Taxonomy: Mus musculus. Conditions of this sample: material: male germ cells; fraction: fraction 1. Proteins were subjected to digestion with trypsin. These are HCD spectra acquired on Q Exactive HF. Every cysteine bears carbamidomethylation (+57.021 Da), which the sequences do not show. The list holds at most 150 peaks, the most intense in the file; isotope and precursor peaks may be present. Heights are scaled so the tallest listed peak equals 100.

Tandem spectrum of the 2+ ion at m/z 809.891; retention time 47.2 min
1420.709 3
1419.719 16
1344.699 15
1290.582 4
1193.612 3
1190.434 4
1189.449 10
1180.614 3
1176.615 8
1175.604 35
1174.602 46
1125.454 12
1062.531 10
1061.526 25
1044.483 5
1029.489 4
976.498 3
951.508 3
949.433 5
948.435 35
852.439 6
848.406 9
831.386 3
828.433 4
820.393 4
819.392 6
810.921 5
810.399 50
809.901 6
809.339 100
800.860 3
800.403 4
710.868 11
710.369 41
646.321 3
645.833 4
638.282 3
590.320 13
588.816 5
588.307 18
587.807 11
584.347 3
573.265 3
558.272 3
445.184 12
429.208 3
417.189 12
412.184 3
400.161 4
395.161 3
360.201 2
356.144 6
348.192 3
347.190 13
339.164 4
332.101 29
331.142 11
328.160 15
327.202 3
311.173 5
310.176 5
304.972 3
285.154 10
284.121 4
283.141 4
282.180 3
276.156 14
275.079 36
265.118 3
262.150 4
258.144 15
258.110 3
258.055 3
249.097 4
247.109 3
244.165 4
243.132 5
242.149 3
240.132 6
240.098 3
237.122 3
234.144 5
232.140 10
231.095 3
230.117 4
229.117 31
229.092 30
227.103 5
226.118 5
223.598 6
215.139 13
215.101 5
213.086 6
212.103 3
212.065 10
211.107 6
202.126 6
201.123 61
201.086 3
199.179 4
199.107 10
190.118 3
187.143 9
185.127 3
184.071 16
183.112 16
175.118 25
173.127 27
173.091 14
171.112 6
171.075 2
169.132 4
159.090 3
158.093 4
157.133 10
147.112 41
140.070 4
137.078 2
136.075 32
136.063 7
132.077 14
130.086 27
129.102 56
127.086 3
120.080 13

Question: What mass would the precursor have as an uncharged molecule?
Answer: From (m/z − 1.00728) × 2 we get 1617.767 Da.

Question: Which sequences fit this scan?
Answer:
1) NCGILIENDQSISR (99%)

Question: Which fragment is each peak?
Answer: 158.09 y1-NH3; 175.12 y1; 258.06 b2-NH3; 262.15 y2; 275.08 b2; 331.14 int(CGI); 332.10 b3; 417.19 a4; 445.18 b4; 558.27 b5; 587.81 y10^2; 590.32 y5; 800.40 b7; 819.39 y7; 820.39 y7 isotope; 948.44 y8; 949.43 y8 isotope; 1044.48 y9-NH3; 1061.53 y9; 1062.53 y9 isotope; 1174.60 y10; 1175.60 y10 isotope; 1176.62 y10 2nd isotope; 1344.70 y12